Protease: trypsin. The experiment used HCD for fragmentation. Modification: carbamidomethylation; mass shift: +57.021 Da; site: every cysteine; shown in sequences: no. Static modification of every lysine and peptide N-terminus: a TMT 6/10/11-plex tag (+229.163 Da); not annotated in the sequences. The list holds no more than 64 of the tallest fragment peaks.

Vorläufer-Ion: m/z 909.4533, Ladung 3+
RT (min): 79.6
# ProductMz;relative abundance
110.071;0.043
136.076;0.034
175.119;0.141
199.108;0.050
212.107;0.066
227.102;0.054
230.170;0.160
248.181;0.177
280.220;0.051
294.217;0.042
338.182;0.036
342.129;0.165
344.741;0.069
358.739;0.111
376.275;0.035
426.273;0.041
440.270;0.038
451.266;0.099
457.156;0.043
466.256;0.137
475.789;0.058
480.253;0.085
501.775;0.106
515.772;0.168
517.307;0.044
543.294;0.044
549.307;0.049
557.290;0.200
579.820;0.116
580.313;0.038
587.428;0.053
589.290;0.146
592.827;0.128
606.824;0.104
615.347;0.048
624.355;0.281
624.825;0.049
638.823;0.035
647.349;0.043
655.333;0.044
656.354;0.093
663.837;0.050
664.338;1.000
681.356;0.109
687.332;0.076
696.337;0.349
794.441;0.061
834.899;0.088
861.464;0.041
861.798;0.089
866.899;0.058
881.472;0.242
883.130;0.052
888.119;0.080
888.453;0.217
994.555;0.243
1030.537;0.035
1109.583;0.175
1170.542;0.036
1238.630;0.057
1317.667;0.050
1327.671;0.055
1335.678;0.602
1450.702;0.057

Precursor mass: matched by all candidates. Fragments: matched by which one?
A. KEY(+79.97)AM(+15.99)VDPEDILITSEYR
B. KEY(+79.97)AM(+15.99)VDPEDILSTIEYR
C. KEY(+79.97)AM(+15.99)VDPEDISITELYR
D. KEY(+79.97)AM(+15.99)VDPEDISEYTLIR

Best fit: C

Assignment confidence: confident
Ions assigned:
| m/z | ion |
|---|---|
| 136.076 | immonium Y |
| 175.119 | y(1) |
| 199.108 | int(PE-CO) |
| 227.102 | int(PE) |
| 230.170 | cleaved tag |
| 294.217 | b(1)(2+) |
| 338.182 | y(2) |
| 342.129 | int(DPE) |
| 358.739 | b(2)(2+) |
| 451.266 | y(3) |
| 457.156 | int(DPED) |
| 480.253 | b(3)(2+) |
| 515.772 | b(4)(2+) |
| 580.313 | y(4) |
| 587.428 | b(1) |
| 589.290 | b(5)(2+) |
| 638.823 | b(6)(2+) |
| 655.333 | int(PEDISI) |
| 681.356 | y(5) |
| 687.332 | b(7)-H2O(2+) |
| 696.337 | b(7)(2+) |
| 794.441 | y(6) |
| 866.899 | b(10)(2+) |
| 881.472 | y(7) |
| 888.119 | precursor-CH4SO(3+) |
| 888.453 | precursor-CH4SO(3+) iso1 |
| 994.555 | y(8) |
| 1030.537 | b(4) |
| 1109.583 | y(9) |
| 1238.630 | y(10) |
| 1317.667 | y(11)-H2O |
| 1327.671 | b(7)-CH4SO |
| 1335.678 | y(11) |
| 1450.702 | y(12) |